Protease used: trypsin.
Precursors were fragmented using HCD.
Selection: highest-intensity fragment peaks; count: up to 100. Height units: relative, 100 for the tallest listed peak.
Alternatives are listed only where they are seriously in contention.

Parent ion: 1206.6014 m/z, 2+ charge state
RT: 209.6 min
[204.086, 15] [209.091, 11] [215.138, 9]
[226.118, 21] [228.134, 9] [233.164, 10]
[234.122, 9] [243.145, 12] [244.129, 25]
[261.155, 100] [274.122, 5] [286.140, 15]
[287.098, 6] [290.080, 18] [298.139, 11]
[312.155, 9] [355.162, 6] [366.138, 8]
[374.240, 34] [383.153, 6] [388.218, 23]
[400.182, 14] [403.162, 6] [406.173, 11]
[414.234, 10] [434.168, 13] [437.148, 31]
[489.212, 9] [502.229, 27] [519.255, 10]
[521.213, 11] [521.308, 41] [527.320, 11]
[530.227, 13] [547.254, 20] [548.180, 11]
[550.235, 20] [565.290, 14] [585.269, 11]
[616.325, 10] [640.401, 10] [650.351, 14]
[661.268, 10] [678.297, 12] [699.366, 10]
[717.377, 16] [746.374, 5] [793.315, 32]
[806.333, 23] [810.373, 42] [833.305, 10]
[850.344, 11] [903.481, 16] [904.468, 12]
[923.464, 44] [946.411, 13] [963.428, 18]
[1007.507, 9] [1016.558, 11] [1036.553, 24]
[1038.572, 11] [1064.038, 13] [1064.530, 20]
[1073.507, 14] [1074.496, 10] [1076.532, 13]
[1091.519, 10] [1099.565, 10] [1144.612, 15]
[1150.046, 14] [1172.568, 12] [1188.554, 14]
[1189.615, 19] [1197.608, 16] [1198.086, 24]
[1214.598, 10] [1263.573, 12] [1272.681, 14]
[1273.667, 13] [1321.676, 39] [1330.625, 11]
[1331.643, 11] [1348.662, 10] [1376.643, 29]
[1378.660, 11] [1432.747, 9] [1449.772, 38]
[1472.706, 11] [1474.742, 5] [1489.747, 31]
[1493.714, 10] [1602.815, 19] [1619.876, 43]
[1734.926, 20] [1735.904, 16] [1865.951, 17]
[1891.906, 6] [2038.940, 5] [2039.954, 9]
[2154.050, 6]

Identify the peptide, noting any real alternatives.
IGN(+0.98)NFMDGLKDGIILC(+57.02)EFINK [98%]

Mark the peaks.
228.13 = int. IN, 243.15 = y2-H2O+, 244.13 = y2-NH3+, 261.16 = y2+, 274.12 = int. LC(+57.02), 286.14 = b3+, 287.10 = int. GN(+0.98)N, 290.08 = int. C(+57.02)E, 374.24 = y3+, 383.15 = b4-NH3+, 400.18 = b4+, 403.16 = int. LC(+57.02)E, 414.23 = int. DGLK, 434.17 = int. GN(+0.98)NF, 437.15 = int. C(+57.02)EF, 519.26 = a5+, 521.31 = y4+, 530.23 = b5-NH3+, 547.25 = b5+, 550.24 = int. LC(+57.02)EF, 650.35 = y5+, 661.27 = b6-NH3+, 678.30 = b6+, 793.32 = b7+, 810.37 = y6+, 833.31 = b8-NH3+, 850.34 = b8+, 923.46 = y7+, 946.41 = b9-NH3+, 963.43 = b9+, 1036.55 = y8+, 1064.04 = y18++, 1064.53 = y18++ iso1, 1073.51 = b10-H2O+, 1074.50 = b10-NH3+, 1076.53 = b19++, 1091.52 = b10+, 1150.05 = y20++, 1188.55 = b11-H2O+, 1189.62 = y10-NH3+, 1197.61 = prec-H2O++, 1198.09 = prec-NH3++, 1263.57 = b12+, 1321.68 = y11+, 1348.66 = a13+, 1376.64 = b13+, 1432.75 = y12-NH3+, 1449.77 = y12+, 1472.71 = b14-NH3+, 1489.75 = b14+, 1602.82 = b15+, 1619.88 = y14+, 1734.93 = y15+, 1865.95 = y16+, 1891.91 = b17+, 2038.94 = b18+, 2039.95 = b18+ iso1

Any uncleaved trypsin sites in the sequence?
Missed cleavages: 1; C-terminal to K10.

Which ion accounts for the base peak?
mz=261.155; ion=y2+; description=the last 2 residues (NK), charge 1+

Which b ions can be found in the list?
b3, b4, b5, b6, b7, b8, b9, b10, b12, b13, b14, b15, b17, b18 and b19.